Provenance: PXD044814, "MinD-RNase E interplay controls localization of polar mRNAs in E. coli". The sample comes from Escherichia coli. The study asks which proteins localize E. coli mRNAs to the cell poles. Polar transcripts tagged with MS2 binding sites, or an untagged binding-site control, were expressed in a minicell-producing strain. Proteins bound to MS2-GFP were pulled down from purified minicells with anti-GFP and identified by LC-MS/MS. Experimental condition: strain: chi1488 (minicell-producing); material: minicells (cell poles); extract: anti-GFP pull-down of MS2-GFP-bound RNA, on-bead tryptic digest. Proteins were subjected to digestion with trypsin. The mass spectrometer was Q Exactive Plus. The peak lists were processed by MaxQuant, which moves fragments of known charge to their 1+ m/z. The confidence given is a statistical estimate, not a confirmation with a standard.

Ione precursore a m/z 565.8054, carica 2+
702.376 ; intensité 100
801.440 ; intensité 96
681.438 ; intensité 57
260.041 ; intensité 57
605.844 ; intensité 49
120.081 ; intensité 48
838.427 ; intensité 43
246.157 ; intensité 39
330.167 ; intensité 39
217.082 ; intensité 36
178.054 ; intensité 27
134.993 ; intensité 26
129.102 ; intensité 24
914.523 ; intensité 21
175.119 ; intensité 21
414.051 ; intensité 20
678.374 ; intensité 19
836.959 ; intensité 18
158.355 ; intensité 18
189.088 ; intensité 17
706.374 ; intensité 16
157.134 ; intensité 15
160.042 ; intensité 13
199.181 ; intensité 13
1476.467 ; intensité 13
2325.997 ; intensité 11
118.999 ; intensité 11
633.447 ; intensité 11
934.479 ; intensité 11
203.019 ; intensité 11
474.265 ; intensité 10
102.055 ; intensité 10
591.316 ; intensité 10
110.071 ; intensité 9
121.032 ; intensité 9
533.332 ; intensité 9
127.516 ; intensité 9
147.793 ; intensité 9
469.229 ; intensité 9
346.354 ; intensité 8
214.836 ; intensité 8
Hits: {"TDIVDLIDAR": "99%"}
Formula: C48H83N13O18 | Theoretical neutral mass: 1129.5979 Da | Precursor mass error: -1.5 ppm | Intensity explained: 38% | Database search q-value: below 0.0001 | From protein: DNA primase (dnaG, P0ABS6) | Protein positions: 17-26 | Neutral mass: 1129.596 Da | Order not shown by the fragments: T1-D2, D5-L6, I7-D8
Ion assignments: y1 at 175.119, a2 at 189.088, b2 at 217.082, y2 at 246.157, b3 at 330.167, y4 at 474.265, y6 at 702.376, y7 at 801.440, y8 at 914.523